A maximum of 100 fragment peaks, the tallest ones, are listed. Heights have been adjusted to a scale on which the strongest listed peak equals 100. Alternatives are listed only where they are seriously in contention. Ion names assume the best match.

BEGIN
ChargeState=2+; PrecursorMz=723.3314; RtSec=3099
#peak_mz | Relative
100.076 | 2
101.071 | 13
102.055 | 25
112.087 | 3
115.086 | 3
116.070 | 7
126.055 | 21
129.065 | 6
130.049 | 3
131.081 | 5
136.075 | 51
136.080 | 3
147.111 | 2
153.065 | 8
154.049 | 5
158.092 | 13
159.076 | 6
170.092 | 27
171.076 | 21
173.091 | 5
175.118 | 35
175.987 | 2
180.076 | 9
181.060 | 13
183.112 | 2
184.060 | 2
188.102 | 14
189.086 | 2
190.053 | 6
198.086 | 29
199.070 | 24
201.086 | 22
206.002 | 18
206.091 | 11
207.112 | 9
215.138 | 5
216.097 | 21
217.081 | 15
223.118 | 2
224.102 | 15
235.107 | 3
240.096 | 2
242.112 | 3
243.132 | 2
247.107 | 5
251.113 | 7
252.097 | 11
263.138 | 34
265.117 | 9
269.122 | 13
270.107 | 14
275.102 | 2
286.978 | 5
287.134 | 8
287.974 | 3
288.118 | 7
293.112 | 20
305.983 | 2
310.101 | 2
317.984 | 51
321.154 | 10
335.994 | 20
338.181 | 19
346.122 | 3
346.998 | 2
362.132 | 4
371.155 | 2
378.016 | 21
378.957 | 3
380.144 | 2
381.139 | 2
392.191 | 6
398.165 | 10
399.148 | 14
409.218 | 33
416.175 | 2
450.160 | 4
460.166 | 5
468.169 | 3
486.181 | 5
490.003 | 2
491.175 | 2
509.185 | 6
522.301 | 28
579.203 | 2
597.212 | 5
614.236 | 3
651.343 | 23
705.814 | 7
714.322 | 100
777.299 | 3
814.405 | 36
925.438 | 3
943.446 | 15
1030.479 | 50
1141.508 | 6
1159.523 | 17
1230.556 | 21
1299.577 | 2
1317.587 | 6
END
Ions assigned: 175.12 -> y(1); 338.18 -> y(2); 409.22 -> y(3); 522.30 -> y(4); 651.34 -> y(5); 814.41 -> y(6); 943.45 -> y(7); 1030.48 -> y(8); 1159.52 -> y(9); 1230.56 -> y(10); 1317.59 -> y(11); 216.10 -> b(2); 287.13 -> b(3); 416.18 -> b(4); 158.09 -> y(1)-NH3; 321.15 -> y(2)-NH3; 392.19 -> y(3)-NH3; 925.44 -> y(7)-H2O; 1141.51 -> y(9)-H2O; 1299.58 -> y(11)-H2O; 198.09 -> b(2)-H2O; 199.07 -> b(2)-NH3; 269.12 -> b(3)-H2O; 270.11 -> b(3)-NH3; 398.17 -> b(4)-H2O; 399.15 -> b(4)-NH3; 486.18 -> b(5)-NH3; 614.24 -> b(6)-H2O; 777.30 -> b(7)-H2O; 101.07 -> a(1); 188.10 -> a(2); 714.32 -> precursor-H2O 2+; 131.08 -> internal SA-CO; 159.08 -> internal SA; 173.09 -> internal AE-CO; 189.09 -> internal ES-CO; 201.09 -> internal AE; 207.11 -> internal AY-CO; 215.14 -> internal EI-CO; 217.08 -> internal ES; 235.11 -> internal AY; 243.13 -> internal EI; 265.12 -> internal EY-CO; 275.10 -> internal EY-H2O; 288.12 -> internal SAE; 293.11 -> internal EY; 346.12 -> internal ESE; 362.13 -> internal SEY-H2O; 380.14 -> internal SEY; 509.19 -> internal ESEY; 102.06 -> Imm-E; 112.09 -> Imm-R-NH3; 136.08 -> Imm-Y
Sequence: QSAESEYEIAYR [99%]
Modified residues: none | Chemical formula: C62H92N16O24 | Precursor error: +0.8 ppm | Backbone bonds with an ion: 11 of 11 | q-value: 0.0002 | Protein's organism: Brugia malayi

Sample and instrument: This sample is of Brugia malayi origin. Sample conditions: material: whole worms; time: adult female; treatment: PNGase F deglycosylation in 18O water; extract: total tryptic peptides (no enrichment). The protease used was trypsin. Data were collected with HCD fragmentation on Q Exactive.